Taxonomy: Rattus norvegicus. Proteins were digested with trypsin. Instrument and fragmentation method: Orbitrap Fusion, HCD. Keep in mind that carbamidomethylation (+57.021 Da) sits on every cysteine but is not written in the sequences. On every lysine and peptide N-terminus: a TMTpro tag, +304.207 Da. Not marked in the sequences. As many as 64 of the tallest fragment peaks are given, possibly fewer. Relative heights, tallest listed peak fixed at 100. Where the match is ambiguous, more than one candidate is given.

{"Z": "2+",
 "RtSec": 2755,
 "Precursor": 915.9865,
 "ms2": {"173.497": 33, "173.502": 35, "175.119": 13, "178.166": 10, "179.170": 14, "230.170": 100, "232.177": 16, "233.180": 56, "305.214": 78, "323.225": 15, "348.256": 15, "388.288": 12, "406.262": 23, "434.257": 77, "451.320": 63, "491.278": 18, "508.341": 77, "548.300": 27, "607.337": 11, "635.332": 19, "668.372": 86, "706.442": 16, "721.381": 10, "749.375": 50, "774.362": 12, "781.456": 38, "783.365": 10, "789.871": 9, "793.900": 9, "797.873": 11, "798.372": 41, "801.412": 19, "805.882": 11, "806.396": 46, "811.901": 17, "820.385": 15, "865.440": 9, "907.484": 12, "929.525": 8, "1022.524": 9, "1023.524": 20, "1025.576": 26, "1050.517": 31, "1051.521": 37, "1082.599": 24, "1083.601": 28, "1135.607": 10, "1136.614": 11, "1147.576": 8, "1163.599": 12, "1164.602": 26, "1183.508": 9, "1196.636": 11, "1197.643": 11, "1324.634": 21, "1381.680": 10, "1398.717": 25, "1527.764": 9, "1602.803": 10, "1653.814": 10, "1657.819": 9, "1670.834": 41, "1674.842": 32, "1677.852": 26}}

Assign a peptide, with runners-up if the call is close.
EGGSNGPFLCGK
Estimated confidence: 0.99

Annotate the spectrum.
intact tag (305.214), a1 (406.262), b1 (434.257), y1 (451.320), b2 (491.278), y2 (508.341), b3 (548.300), a4 (607.337), b4 (635.332), y3 (668.372), a5 (721.381), b5 (749.375), y4 (781.456), b6 (806.396), a8 (1022.524), y6 (1025.576), b8 (1050.517), b8 13C (1051.521), y7 (1082.599), y7 13C (1083.601), a9 (1135.607), a9 13C (1136.614), b9 (1163.599), y8 (1196.636), y8 13C (1197.643)

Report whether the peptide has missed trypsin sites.
It has none.

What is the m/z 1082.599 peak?
mz=1082.599; ion=y7; description=the last 7 residues (GPFLCGK), charge 1+

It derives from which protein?
N-acetylgalactosamine-6-sulfatase (Galns, Q32KJ6), residues 301 to 312.

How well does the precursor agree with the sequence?
Taking 915.9868 as the calculated m/z, the error equals -0.4 ppm.